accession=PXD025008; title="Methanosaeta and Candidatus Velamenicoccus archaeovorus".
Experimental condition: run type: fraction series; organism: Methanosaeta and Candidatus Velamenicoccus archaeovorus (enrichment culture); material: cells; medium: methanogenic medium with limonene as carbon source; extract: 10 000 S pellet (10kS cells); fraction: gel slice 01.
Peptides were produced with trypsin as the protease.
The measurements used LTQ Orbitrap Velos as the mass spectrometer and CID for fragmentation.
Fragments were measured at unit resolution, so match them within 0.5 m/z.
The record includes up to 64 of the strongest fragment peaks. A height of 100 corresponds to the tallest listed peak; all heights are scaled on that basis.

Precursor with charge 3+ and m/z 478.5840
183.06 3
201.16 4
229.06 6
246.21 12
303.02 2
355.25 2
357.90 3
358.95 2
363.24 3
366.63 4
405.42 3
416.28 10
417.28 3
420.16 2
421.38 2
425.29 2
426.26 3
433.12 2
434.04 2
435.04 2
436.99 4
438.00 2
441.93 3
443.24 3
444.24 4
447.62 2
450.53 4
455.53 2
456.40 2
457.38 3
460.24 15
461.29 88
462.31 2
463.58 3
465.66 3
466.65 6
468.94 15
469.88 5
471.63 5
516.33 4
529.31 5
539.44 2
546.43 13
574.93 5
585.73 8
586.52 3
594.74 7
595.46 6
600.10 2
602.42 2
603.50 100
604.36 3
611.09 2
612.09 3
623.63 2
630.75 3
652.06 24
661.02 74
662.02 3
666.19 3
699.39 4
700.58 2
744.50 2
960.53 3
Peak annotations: 246.21 (y2 +AR); 546.43 (y9²⁺); 574.93 (y10²⁺ +G); 603.50 (y11²⁺ +G); 661.02 (y12²⁺ +D); 229.06 (b2 +ID); 652.06 (y12-H2O²⁺); 201.16 (a2)
Sequences that fit: {"IDGGFLVQDKDAR": "99%"}
Mods: none; Calculated monoisotopic mass: 1432.7310 Da; Precursor mass error: -0.6 ppm; Explained intensity: 45%; Cleavages seen: 5 of 12; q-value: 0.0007; Observed mass: 1432.730 Da; Stretches of unproven order: F5-D11, A12-R13